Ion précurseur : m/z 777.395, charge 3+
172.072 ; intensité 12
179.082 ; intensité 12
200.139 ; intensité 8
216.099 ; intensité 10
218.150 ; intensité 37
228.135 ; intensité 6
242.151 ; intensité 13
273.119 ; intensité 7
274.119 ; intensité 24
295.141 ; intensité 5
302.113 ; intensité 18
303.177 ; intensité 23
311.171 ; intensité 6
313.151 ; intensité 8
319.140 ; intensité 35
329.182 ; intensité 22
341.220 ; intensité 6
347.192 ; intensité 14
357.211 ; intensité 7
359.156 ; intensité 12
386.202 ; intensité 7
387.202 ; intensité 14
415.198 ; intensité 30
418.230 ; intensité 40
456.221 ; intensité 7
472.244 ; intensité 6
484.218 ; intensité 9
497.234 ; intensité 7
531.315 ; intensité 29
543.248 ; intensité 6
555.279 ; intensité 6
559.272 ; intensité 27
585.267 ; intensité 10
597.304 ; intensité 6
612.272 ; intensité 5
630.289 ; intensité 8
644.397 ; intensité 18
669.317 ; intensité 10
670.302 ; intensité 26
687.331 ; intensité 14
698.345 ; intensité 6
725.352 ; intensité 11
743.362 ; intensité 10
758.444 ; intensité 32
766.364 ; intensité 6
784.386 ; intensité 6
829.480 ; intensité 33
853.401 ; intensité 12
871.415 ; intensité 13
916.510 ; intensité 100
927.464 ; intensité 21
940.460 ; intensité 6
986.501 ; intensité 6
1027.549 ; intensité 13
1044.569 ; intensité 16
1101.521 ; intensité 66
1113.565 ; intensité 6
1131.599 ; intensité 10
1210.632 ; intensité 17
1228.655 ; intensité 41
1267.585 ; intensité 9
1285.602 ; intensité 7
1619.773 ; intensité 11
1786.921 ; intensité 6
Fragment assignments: no ion series assigned
Top candidate: unidentified
Neutral mass: 2329.163 Da

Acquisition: The sample was prepared from Saccharomyces cerevisiae. Enzyme used for proteolysis: trypsin. The data come from Q Exactive HF. Peaks come from MaxQuant's processed lists, in which most multiply charged fragments are given as 1+.